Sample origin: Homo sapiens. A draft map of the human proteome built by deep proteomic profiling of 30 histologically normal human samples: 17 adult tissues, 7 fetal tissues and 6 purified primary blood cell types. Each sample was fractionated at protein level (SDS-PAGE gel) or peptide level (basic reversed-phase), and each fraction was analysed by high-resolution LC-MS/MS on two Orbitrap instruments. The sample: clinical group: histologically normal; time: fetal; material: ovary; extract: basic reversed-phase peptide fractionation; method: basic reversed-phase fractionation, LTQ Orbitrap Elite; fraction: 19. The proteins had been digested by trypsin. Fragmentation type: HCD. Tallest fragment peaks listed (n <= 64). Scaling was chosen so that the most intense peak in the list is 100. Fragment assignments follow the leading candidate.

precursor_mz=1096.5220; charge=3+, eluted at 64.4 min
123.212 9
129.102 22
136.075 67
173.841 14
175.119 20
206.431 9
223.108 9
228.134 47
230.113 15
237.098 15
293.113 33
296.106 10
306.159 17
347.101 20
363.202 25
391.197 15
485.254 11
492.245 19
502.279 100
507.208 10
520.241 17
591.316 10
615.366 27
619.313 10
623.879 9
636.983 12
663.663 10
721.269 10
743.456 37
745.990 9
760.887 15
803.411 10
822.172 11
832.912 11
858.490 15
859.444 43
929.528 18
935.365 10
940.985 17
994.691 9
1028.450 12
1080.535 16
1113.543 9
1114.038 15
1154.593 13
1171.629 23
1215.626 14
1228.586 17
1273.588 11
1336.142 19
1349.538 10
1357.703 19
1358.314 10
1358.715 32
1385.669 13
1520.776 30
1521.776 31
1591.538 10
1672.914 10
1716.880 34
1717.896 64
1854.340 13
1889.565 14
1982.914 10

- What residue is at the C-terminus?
  Arginine (R)

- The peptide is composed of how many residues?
  It contains 28 residues.

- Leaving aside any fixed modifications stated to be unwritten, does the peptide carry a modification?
  Yes, it bears carbamidomethylation on C13.

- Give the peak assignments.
  136.075 immonium Y, 175.119 y1, 228.134 b3, 230.113 internal TQ, 293.113 internal YE, 306.159 y2, 347.101 internal GEC(cam), 363.202 a4, 391.197 b4, 485.254 y4-NH3, 492.245 a5, 502.279 y4, 507.208 internal YEVD, 520.241 b5, 591.316 a6, 615.366 y5, 619.313 b6, 743.456 y6, 760.887 y12^2, 858.490 y7, 929.528 y8, 1113.543 y18^2, 1114.038 y18^2+i, 1154.593 y10-NH3, 1171.629 y10, 1357.703 y11, 1358.715 y11+i, 1520.776 y12, 1521.776 y12+i, 1716.880 y14, 1717.896 y14+i

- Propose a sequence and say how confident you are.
  GGLYEVDVTQGEC(cam)YPVYWNQADKIPVMR (prob. 0.99)

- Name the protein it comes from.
  Phospholipase DDHD1 (DDHD1, Q8NEL9), residues 261 to 288.